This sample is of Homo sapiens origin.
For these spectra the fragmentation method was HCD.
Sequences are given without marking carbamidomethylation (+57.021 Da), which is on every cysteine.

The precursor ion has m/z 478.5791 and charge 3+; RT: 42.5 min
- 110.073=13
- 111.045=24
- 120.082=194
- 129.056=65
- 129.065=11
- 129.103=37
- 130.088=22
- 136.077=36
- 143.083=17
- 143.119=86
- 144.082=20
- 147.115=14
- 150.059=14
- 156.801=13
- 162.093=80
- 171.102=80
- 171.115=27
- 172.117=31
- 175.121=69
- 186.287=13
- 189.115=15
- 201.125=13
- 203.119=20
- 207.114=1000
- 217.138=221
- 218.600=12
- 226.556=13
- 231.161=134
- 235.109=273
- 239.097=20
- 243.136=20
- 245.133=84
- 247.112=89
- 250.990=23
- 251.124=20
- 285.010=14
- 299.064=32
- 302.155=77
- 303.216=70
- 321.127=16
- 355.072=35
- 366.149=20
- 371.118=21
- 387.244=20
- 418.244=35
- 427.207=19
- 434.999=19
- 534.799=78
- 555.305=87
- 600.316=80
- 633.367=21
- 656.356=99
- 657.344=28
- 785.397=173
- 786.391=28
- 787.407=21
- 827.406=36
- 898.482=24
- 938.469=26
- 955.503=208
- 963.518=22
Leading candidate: SFMLGLETHDRK
Match confidence: 99%
Alternatives: none
PTMs: none
Molecular formula: C62H100N18O19S
Theoretical neutral mass: 1432.7133 Da
Mass error: +1.5 ppm
Intensity explained: 72%
Bond coverage: 10 of 11
Taxon: Homo sapiens
Measured neutral mass: 1432.715 Da
Fragment ions: {"110.073": "immonium H", "120.082": "immonium F", "129.103": "y1-H2O", "130.088": "y1-NH3", "143.119": "LG-CO internal", "147.115": "y1", "171.115": "LG internal", "207.114": "a2", "217.138": "ML-CO internal", "235.109": "b2", "243.136": "LE internal", "245.133": "ML internal", "302.155": "MLG internal", "303.216": "y2", "366.149": "b3", "418.244": "y3", "534.799": "y9(2+)", "555.305": "y4", "600.316": "y10(2+)", "656.356": "y5", "785.397": "y6", "898.482": "y7", "938.469": "y8-NH3", "955.503": "y8"}